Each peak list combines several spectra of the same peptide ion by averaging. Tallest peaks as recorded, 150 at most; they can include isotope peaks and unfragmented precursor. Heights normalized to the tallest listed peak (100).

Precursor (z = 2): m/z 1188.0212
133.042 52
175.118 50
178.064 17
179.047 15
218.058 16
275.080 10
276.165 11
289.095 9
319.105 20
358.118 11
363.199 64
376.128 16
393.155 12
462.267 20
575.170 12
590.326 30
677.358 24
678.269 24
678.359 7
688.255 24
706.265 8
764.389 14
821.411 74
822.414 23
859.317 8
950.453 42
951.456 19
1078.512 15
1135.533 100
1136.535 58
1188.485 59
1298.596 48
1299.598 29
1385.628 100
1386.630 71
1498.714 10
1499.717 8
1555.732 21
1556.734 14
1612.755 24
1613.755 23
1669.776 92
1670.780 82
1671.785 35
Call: C(cam)GTGC(cam)GIGGGISYGQEGSSGAVSTR 0.99
Molecular formula: C93H151N31O38S2
Intensity explained: 92%
Backbone bonds with an ion: 20 of 24
Protein: Keratin-associated protein 1-5 (KRTAP1-5, Q9BYS1)
Protein positions: 91-115
Residues the ladder does not order: C1-G2, C5-I7, G20-A21
What each peak is:
175.118  y1
276.165  y2
363.199  y3
462.267  y4
590.326  y6
677.358  y7
764.389  y8
821.411  y9
950.453  y10
1078.512  y11
1135.533  y12
1298.596  y13
1385.628  y14
1498.714  y15
1555.732  y16
1612.755  y17
1669.776  y18
218.058  b2
319.105  b3
376.128  b4
706.265  b7
358.118  b4-H2O
575.170  b6-H2O
688.255  b7-H2O
859.317  b10-H2O
133.042  a1
678.269  a7
275.080  int GC(cam)G
678.359  y7 M+1
822.414  y9 M+1
951.456  y10 M+1
1136.535  y12 M+1
1299.598  y13 M+1
1386.630  y14 M+1
1499.717  y15 M+1
1556.734  y16 M+1
1613.755  y17 M+1
1670.780  y18 M+1
1671.785  y18 M+2

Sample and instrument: The sample under study is from Homo sapiens. Peptides were fragmented with HCD.